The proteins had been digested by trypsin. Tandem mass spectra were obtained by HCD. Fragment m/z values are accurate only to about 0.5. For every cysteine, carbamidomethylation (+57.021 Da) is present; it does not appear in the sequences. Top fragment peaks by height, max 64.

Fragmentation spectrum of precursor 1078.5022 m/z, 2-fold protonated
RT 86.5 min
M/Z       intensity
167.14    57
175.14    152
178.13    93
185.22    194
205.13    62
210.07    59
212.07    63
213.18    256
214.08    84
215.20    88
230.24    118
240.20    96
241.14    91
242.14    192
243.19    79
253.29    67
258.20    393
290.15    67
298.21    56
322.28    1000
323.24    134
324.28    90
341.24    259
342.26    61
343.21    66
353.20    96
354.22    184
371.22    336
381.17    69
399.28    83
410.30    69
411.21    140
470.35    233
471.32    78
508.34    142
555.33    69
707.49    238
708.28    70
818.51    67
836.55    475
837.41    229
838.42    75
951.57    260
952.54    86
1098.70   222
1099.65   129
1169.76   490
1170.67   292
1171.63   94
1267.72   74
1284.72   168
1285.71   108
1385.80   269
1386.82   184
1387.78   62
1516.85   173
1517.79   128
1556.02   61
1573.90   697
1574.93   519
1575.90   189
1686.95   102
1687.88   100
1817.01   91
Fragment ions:
m/z 175.14: y1
m/z 322.28: y2
m/z 508.34: y4
m/z 707.49: y6
m/z 836.55: y7
m/z 951.57: y8
m/z 1098.70: y9
m/z 1169.76: y10
m/z 1284.72: y11
m/z 1385.80: y12
m/z 1516.85: y13
m/z 1573.90: y14
m/z 1686.95: y15
m/z 213.18: b2
m/z 341.24: b3
m/z 470.35: b4
m/z 818.51: y7-H2O
m/z 1267.72: y11-NH3
m/z 1556.02: y14-H2O
m/z 1817.01: b17-H2O
m/z 185.22: a2
m/z 555.33: a5
m/z 471.32: b4 M+1
m/z 837.41: y7 M+1
m/z 952.54: y8 M+1
m/z 1099.65: y9 M+1
m/z 1170.67: y10 M+1
m/z 1285.71: y11 M+1
m/z 1386.82: y12 M+1
m/z 1517.79: y13 M+1
m/z 1574.93: y14 M+1
m/z 1687.88: y15 M+1
Candidate: VLQELGMTDAFDEAQADFR
Estimated probability: 99%
Modified residues: none; Elemental formula: C93H142N24O33S; Calculated mass: 2154.9892 Da; Mass error: +0.3 ppm; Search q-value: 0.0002; Measured neutral mass: 2154.990 Da; Residues whose order the peaks leave open: V1-L2, A14-Q15, A16-D17